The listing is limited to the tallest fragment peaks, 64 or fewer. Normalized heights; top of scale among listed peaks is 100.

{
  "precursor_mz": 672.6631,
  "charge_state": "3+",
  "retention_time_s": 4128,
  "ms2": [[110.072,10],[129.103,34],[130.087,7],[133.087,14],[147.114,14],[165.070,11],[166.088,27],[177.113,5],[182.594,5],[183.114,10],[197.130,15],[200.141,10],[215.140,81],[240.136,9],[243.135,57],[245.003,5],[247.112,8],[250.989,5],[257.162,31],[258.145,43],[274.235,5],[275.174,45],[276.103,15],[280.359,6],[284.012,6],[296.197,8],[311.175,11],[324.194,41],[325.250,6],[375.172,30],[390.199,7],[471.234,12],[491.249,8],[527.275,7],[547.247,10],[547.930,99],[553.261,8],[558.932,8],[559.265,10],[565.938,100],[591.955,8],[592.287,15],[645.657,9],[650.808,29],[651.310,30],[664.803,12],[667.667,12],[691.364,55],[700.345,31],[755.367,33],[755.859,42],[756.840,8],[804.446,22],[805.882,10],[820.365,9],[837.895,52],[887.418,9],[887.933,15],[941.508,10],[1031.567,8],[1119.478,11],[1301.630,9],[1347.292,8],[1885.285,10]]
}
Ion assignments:
147.114 → y1
275.174 → y2
390.199 → y3
491.249 → y4
691.364 → y6
804.446 → y7
941.508 → y8
650.808 → y11^2
700.345 → y12^2
837.895 → y14^2
558.932 → y14^3
887.418 → y15^2
591.955 → y15^3
243.135 → b2
129.103 → y1-H2O
130.087 → y1-NH3
257.162 → y2-H2O
258.145 → y2-NH3
527.275 → y9-NH3^2
755.367 → y13-H2O^2
755.859 → y13-NH3^2
324.194 → b3-H2O
471.234 → b4-H2O
215.140 → a2
247.112 → internal VM[Oxidation]
276.103 → internal M[Oxidation]Q
375.172 → internal VM[Oxidation]Q
110.072 → immonium H
559.265 → y14^3+i
592.287 → y15^3+i
651.310 → y11^2+i
Potential peptides:
- ELVM[Oxidation]QVDDEHLSLTDQK (firm, 99%)
Mods: oxidation on M4 | Theoretical neutral mass: 2014.9517 Da | Share of listed intensity explained: 62% | Source protein: Cingulin-like protein 1 (CGNL1, Q0VF96) | Protein's organism: Homo sapiens | Measured neutral mass: 2014.967 Da | Order not fixed by the main ion series: E1-L2, M4-Q5, D7-E9, S12-L13

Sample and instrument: The sample comes from Homo sapiens. Enzymatic digestion was performed using trypsin. Fragmentation technique: HCD.